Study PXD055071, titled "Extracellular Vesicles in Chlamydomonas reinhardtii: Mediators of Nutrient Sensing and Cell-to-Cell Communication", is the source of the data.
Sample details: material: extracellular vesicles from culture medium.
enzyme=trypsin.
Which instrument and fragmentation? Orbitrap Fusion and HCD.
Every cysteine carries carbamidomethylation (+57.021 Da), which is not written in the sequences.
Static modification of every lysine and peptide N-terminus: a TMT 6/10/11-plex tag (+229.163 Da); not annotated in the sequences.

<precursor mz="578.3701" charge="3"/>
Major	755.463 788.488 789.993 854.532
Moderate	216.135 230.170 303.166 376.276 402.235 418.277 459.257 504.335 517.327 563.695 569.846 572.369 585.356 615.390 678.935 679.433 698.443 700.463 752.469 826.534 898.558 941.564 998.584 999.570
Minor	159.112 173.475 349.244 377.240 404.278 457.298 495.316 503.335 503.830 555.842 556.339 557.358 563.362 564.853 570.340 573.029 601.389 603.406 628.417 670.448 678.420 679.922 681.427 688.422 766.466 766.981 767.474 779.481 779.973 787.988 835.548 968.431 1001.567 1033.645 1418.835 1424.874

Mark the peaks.
cleaved tag at 230.170, a1 at 349.244, y1 at 376.276, b1 at 377.240, b3 2+ at 418.277, y2 at 504.335, b5 2+ at 517.327, p-H2O 3+ at 572.369, y3 at 603.406, b7 2+ at 615.390, y7 2+ at 628.417, y8 2+ at 678.935, y8 2+ isotope at 679.433, y4 at 700.463, b3 at 835.548, y6 at 898.558, b5 at 1033.645

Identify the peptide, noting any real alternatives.
* FTKPTPVQK, high, 99%

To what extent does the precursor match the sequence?
The calculated m/z comes out at 578.3691, for an error of +1.7 ppm.

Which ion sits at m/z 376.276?
The peak at m/z 376.276 is y1: the last residue (K), charge 1+.